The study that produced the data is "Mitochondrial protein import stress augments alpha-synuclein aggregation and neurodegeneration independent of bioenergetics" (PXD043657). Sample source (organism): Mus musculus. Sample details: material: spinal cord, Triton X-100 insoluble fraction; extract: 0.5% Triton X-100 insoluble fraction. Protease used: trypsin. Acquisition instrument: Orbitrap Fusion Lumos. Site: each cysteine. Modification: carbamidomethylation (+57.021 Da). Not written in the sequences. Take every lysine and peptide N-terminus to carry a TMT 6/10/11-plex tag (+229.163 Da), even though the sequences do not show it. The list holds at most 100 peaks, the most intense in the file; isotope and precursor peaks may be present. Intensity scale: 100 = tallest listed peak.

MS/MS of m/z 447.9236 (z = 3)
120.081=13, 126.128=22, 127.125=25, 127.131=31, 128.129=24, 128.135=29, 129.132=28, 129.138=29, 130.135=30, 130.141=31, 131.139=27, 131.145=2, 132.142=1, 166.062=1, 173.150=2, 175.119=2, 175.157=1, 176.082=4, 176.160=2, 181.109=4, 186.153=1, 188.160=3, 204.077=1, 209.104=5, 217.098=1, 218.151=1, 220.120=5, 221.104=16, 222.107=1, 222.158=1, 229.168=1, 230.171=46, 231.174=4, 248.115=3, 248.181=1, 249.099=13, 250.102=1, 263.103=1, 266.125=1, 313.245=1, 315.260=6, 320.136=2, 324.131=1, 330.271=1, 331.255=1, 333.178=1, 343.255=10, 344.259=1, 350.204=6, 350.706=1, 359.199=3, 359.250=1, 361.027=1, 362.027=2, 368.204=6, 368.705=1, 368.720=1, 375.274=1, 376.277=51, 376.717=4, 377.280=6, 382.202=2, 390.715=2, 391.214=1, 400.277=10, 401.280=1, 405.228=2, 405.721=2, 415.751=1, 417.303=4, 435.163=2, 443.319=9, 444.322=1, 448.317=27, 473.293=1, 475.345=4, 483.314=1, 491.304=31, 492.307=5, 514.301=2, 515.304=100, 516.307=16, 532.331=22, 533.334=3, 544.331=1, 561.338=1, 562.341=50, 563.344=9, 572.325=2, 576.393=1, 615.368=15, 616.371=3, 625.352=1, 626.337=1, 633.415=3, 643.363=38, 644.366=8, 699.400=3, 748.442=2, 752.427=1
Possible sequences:
#1 LGDQHADK: near certain, 99%
Calculated mass: 1340.7454 Da
Bonds covered: 7 of 7
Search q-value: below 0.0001
Measured neutral mass: 1340.749 Da
Residues the ladder does not order: none
Identified fragments: y1 +K (376.277), y2 +D (491.304), y3 +A (562.341), y4 +H (699.400), y4++ (350.204), b1 +L (343.255), b2 +G (400.277), b3 +D (515.304), b4 +Q (643.363), b5++ +H (390.715), y1-NH3 (359.250), y2-H2O (473.293), y3-H2O (544.331), y5-H2O++ (405.228), y5-NH3++ (405.721), b4-H2O (625.352), b4-NH3 (626.337), b5-NH3++ (382.202), a1 (315.260), a4 (615.368), int. HA-CO (181.109), int. HA (209.104), int. QH (266.125), int. HAD (324.131), cleaved tag (230.171), tag reporter (126.128), tag reporter (127.125), tag reporter (127.131), tag reporter (128.129), tag reporter (128.135), tag reporter (129.132), tag reporter (129.138), tag reporter (130.135), tag reporter (130.141), tag reporter (131.139), tag reporter (131.145), tag reporter iso1 (132.142), cleaved tag iso1 (231.174), b1 iso1 (344.259), y4++ iso1 (350.706), y1 iso1 (377.280), b5++ iso1 (391.214), b2 iso1 (401.280), y2 iso1 (492.307), b3 iso1 (516.307), y3 iso1 (563.344), a4 iso1 (616.371), b4 iso1 (644.366)